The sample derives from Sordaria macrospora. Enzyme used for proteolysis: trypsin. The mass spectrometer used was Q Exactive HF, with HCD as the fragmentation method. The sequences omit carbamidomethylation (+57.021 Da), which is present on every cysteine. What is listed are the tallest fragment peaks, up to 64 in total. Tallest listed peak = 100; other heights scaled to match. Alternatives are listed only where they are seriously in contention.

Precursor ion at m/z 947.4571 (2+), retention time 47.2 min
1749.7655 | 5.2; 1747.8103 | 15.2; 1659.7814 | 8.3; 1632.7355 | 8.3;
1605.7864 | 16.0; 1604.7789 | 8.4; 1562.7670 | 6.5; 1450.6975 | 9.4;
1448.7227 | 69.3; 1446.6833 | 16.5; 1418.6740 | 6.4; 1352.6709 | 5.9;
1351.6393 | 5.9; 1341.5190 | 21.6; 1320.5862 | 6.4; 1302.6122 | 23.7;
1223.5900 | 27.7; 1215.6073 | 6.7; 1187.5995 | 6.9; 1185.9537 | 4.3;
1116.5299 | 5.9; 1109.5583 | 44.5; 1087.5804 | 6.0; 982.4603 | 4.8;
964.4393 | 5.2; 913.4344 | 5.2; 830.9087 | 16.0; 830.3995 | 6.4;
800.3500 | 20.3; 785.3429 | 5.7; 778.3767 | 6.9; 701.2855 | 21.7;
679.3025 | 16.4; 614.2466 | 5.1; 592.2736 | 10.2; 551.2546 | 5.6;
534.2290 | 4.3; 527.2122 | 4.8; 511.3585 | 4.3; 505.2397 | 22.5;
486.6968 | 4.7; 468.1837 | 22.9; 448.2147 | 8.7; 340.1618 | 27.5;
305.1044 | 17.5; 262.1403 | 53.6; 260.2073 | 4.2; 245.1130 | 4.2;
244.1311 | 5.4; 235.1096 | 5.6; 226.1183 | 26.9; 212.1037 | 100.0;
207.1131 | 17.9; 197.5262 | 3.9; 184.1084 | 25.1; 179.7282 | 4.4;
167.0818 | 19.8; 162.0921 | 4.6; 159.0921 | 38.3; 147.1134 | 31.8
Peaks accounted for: none made
Proposed sequence: unidentified
Measured neutral mass: 1892.900 Da